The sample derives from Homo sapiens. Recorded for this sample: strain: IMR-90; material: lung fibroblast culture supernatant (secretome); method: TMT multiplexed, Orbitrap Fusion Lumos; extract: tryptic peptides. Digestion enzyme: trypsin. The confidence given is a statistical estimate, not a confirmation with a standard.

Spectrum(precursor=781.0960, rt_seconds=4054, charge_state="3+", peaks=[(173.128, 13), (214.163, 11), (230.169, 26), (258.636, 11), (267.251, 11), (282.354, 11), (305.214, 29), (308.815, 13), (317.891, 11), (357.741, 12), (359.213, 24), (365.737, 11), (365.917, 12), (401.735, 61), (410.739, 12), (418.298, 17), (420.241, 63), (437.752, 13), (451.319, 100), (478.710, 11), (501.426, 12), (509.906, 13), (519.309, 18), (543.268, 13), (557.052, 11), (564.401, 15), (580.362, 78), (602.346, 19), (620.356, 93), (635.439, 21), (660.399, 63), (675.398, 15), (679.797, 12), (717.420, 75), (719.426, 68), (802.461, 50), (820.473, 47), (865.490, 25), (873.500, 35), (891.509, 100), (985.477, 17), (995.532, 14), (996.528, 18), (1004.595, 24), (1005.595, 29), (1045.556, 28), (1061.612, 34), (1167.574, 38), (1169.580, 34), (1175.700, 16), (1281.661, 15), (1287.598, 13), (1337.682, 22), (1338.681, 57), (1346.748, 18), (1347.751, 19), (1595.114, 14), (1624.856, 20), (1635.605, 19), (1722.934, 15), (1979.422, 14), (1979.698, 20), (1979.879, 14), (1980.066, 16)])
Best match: [TMTpro]-DVTVTAIGIGDMFHEK[TMTpro]
Posterior probability: 0.99
Modified residues: a TMTpro tag on the N-terminus and a TMTpro tag on K16
Calculated monoisotopic mass: 2340.2645 Da
Precursor mass error: +0.7 ppm
Intensity explained: 57%
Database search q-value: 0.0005
Order not fixed by the main ion series: G10-D11, M12-F13
Fragment assignments:
tag ion	305.214
y3++	359.213
b1	420.241
y1	451.319
b2	519.309
y2	580.362
b3-H2O	602.346
b3	620.356
y3	717.420
b4	719.426
b5-H2O	802.461
b5	820.473
b6-H2O	873.500
b6	891.509
y5	995.532
b7	1004.595
b7 13C	1005.595
b8	1061.612
y7	1167.574
y9	1337.682
b11	1346.748
b11 13C	1347.751
b13	1624.856